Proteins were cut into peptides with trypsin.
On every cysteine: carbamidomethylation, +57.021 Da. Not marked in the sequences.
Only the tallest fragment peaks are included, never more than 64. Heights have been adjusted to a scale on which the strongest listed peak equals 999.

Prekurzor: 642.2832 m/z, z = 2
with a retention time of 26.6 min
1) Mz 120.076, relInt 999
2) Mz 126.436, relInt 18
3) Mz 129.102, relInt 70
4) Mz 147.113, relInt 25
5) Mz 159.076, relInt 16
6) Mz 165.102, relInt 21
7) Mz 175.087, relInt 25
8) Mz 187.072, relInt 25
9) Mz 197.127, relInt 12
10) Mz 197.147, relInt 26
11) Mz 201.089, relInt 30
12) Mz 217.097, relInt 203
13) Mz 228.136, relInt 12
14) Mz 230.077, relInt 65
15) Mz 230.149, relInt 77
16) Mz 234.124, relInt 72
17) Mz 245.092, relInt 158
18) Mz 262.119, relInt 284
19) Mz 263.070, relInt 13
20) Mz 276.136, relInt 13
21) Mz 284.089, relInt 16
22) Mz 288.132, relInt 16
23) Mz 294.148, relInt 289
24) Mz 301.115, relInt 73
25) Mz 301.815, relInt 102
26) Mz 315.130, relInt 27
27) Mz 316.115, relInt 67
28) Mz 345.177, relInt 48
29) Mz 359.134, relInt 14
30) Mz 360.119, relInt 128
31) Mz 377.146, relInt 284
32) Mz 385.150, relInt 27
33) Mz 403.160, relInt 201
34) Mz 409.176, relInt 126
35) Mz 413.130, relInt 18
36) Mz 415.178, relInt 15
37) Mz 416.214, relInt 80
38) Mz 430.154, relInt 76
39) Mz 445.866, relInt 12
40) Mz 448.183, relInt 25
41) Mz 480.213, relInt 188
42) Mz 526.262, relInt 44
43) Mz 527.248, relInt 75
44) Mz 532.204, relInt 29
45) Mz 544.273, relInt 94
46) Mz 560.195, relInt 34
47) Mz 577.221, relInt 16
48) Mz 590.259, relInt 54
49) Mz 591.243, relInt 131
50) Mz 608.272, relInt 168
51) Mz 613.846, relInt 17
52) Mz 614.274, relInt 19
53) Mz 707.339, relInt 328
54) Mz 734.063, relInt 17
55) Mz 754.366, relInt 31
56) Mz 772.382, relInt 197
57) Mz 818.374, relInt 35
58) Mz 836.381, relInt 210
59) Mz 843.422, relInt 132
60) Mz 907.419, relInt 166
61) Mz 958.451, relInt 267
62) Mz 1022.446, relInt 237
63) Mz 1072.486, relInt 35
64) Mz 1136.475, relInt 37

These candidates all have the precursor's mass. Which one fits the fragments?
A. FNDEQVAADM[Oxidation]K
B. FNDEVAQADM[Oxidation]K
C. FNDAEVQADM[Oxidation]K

C
For the b and y ions, the match counts are 9 for A, 10 for B and 13 for C.

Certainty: very strong
Labelled peaks: y1-H2O (129.10); y1 (147.11); internal DA-CO (159.08); internal DA (187.07); internal AE (201.09); internal VQ (228.14); internal ND (230.08); y2-CH4SO (230.15); a2 (234.12); b2-NH3 (245.09); b2 (262.12); internal DM[Oxidation] (263.07); y2-H2O (276.14); y2 (294.15); internal NDA (301.12); internal QAD (315.13); internal DAE (316.12); y3-CH4SO (345.18); b3-H2O (359.13); b3-NH3 (360.12); b3 (377.15); y3 (409.18); y4-CH4SO (416.21); internal NDAE (430.15); b4 (448.18); y4 (480.21); y5-CH4SO (544.27); b5-NH3 (560.20); b5 (577.22); y5-H2O (590.26); y5-NH3 (591.24); y5 (608.27); y6 (707.34); y7-CH4SO (772.38); y7-H2O (818.37); y7 (836.38); y8-CH4SO (843.42); y8 (907.42); y9-CH4SO (958.45); y9 (1022.45); y10-CH4SO (1072.49)